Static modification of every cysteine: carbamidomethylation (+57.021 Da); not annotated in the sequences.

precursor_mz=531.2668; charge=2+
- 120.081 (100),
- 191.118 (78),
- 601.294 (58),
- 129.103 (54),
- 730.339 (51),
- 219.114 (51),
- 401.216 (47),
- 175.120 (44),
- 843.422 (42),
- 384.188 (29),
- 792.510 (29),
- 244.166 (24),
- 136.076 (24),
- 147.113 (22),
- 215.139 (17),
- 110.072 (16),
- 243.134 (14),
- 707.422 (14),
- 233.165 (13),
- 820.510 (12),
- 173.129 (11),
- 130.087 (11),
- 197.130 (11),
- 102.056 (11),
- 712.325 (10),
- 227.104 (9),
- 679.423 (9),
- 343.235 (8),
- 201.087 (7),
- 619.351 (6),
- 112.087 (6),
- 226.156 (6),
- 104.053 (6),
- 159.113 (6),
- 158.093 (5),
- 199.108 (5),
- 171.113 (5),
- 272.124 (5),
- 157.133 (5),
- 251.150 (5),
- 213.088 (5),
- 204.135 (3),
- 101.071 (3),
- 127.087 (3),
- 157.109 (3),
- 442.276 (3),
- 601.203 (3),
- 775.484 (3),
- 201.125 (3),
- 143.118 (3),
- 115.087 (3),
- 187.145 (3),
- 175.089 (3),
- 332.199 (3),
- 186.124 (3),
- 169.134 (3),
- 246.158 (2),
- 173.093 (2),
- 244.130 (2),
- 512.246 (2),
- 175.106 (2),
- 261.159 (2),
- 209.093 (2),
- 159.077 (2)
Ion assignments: 175.120 y(1) +R; 401.216 y(3) +PE; 601.294 y(5) +AE; 730.339 y(6) +E; 843.422 y(7) +L; 219.114 b(2) +AF; 332.199 b(3) +L; 157.109 y(1)-H2O; 158.093 y(1)-NH3; 384.188 y(3)-NH3; 512.246 y(4)-H2O; 712.325 y(6)-H2O; 191.118 a(2); 173.093 EA-CO internal; 199.108 EP-CO internal; 201.087 EA internal; 209.093 EP-H2O internal; 215.139 LE-CO internal; 227.104 EP internal; 233.165 FL-CO internal; 243.134 LE internal; 261.159 FL internal; 102.056 immonium E; 112.087 immonium R-NH3; 120.081 immonium F
Leading candidate: AFLEAEPER, probability 0.99
Modifications: none | Monoisotopic mass: 1060.5189 Da | Precursor mass error: +0.1 ppm | Matched intensity: 64% | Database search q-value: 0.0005 | Protein: Small ribosomal subunit protein uS14m (mrp2, Q7SF85) | Residues: 28-36 | Taxon: Neurospora crassa

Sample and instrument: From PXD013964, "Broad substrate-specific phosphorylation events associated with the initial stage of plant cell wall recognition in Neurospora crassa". Taxonomy: Neurospora crassa. Sample conditions: strain: FGSC 2489; genotype: wild type; medium: Vogel's salts, pre-grown on 2% sucrose; treatment: D-xylose; dose: 2 mM; time: 2 minute. Cleavage enzyme: trypsin. Spectrometer: Q Exactive.